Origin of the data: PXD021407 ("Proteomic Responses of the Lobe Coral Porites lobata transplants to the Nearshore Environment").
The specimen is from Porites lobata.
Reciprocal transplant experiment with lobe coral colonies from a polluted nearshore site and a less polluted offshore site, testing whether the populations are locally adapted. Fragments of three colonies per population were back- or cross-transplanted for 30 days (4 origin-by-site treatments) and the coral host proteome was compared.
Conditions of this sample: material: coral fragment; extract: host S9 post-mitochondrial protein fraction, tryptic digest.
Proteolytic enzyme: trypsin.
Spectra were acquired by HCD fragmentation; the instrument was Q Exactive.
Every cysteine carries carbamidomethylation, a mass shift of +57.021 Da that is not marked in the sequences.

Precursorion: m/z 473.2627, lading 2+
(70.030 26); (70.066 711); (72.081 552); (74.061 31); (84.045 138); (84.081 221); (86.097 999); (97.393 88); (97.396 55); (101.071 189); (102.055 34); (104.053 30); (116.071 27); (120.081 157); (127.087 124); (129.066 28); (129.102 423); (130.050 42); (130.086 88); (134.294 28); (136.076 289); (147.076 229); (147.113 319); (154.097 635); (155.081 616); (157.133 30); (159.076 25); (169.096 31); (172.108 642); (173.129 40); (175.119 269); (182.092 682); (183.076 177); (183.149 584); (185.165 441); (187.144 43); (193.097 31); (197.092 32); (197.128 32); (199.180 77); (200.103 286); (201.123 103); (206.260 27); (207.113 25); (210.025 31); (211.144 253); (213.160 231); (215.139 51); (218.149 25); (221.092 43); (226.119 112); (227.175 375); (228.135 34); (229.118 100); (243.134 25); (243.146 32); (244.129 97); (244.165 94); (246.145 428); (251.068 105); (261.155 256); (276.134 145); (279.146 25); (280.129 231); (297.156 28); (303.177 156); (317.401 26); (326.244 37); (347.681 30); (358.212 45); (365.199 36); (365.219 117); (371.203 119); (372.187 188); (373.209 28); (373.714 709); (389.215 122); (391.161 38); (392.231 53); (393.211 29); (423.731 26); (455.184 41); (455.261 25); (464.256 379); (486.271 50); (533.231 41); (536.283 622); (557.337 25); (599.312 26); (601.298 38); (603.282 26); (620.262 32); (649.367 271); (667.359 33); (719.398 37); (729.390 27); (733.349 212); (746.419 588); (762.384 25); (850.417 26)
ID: QAPIFQNK
Match probability: 99%
Molecular formula: C43H68N12O12
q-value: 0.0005
Protein: Small ribosomal subunit protein uS17 (PLOB_00018214, A0ABN8RAP2)
Location: 16-23
Measured neutral mass: 944.511 Da
Stretches of unproven order: Q1-A2
Ion assignments: 70.066: Imm-P; 84.045: Imm-Q-NH3; 84.081: Imm-K-NH3; 86.097: Imm-L/I; 101.071: a_1; 120.081: Imm-F; 129.102: y_1-H2O; 130.086: y_1-NH3; 147.113: y_1; 169.096: internal AP; 172.108: a_2; 182.092: b_2-H2O; 183.076: b_2-NH3; 183.149: internal PI-CO; 200.103: b_2; 211.144: internal PI; 243.146: y_2-H2O; 244.129: y_2-NH3; 261.155: y_2; 276.134: internal FQ; 279.146: b_3-H2O; 280.129: b_3-NH3; 297.156: b_3; 358.212: internal PIF; 365.199: y_6-NH3++; 371.203: y_3-H2O; 372.187: y_3-NH3; 373.714: y_6++; 389.215: y_3; 392.231: b_4-H2O; 393.211: b_4-NH3; 464.256: p-H2O++; 486.271: internal PIFQ; 536.283: y_4; 649.367: y_5; 667.359: b_6-H2O; 729.390: y_6-NH3; 746.419: y_6